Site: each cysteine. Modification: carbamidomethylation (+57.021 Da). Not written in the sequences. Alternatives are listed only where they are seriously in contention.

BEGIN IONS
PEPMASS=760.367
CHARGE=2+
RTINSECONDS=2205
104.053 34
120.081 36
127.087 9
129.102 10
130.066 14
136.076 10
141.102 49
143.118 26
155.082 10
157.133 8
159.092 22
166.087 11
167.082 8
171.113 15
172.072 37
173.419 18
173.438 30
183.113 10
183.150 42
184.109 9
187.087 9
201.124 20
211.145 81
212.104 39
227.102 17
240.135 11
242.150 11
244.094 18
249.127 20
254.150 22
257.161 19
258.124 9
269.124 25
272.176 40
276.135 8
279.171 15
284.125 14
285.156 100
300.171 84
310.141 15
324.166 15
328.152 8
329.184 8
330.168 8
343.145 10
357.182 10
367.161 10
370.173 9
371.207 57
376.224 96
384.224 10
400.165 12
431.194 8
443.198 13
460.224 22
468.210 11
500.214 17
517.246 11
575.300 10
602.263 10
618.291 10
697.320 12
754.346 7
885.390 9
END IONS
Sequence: IWAFGPETTGPNMV, probability 0.99
Modifications: none; Calculated mass: 1518.7177 Da; Matched intensity: 35%; Bond coverage: 7 of 13; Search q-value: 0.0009; Source protein: Elongation factor 2 (LOS1, Q9ASR1); Protein positions: 634-647
Peaks accounted for:
* 104.05 = imm(M)
* 120.08 = imm(F)
* 159.09 = imm(W)
* 249.13 = y2
* 269.12 = int(GPN)
* 272.18 = a2
* 276.14 = int(AFG)
* 284.13 = int(GPE)
* 300.17 = b2
* 310.14 = int(PET-H2O)
* 328.15 = int(PET)
* 343.15 = int(PNM)
* 370.17 = int(TGPN)
* 371.21 = b3
* 400.17 = int(GPNM)
* 431.19 = int(FGPE)
* 443.20 = y4-NH3
* 460.22 = y4
* 500.21 = y5-NH3
* 517.25 = y5
* 575.30 = b5
* 618.29 = y6

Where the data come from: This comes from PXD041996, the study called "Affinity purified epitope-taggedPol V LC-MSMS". The sample comes from Arabidopsis thaliana. Conditions of this sample: strain: T87 cell line; material: cultured cells; genotype: stably expressing 3xFLAG-10xHis-NRPE1 and GFP; extract: anti-FLAG affinity purified Pol V complex; medium: JPL3 medium. The peptides come from proteins digested with trypsin. Tandem mass spectra were obtained on Q Exactive by means of HCD fragmentation.